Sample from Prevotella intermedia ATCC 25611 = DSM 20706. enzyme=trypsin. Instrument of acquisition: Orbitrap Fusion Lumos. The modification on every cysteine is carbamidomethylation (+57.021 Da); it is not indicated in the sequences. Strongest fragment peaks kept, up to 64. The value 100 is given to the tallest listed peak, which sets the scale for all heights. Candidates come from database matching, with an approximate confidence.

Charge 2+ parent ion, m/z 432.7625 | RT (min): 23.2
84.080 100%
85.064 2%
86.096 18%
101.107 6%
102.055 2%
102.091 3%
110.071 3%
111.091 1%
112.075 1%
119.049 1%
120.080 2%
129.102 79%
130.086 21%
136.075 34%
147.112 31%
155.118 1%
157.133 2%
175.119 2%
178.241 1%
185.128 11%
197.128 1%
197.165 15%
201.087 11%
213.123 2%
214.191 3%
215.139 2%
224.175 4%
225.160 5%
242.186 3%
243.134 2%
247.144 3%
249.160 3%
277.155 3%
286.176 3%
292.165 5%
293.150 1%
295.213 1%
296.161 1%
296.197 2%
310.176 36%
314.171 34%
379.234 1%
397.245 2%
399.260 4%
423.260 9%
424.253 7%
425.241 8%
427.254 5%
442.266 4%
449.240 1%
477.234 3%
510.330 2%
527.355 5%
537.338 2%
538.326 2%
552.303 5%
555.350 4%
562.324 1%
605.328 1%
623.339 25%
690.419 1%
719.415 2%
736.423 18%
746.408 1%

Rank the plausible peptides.
KLAEIYK
Estimated probability: 99%

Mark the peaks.
y1: 147.112
y2: 310.176
y3: 423.260
y4: 552.303
y5: 623.339
y6: 736.423
b2: 242.186
b4: 442.266
b5: 555.350
y1-18: 129.102
y1-17: 130.086
y2-18: 292.165
y2-17: 293.150
y5-18: 605.328
b2-18: 224.175
b2-17: 225.160
b3-18: 295.213
b3-17: 296.197
b4-17: 425.241
b4-17^2: 213.123
b5-18: 537.338
b5-17: 538.326
a1: 101.107
a2: 214.191
a5: 527.355
parent-17^2: 424.253
internal LA-28: 157.133
internal LA: 185.128
internal AE: 201.087
internal EI-28: 215.139
internal EI: 243.134
internal IY-28: 249.160
internal IY: 277.155
internal LAE-18: 296.161
internal LAE: 314.171
internal LAEI: 427.254
internal AEIY: 477.234
immonium K-17: 84.080
immonium L/I: 86.096
immonium E: 102.055
immonium Y: 136.075

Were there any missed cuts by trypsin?
Cleavage was missed after K1, for a total of 1.

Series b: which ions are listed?
b2, b4 and b5.

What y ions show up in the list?
y1, y2, y3, y4, y5 and y6.

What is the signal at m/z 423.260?
The ion at m/z 423.260 is y3, corresponding to the last 3 residues (IYK), charge 1+.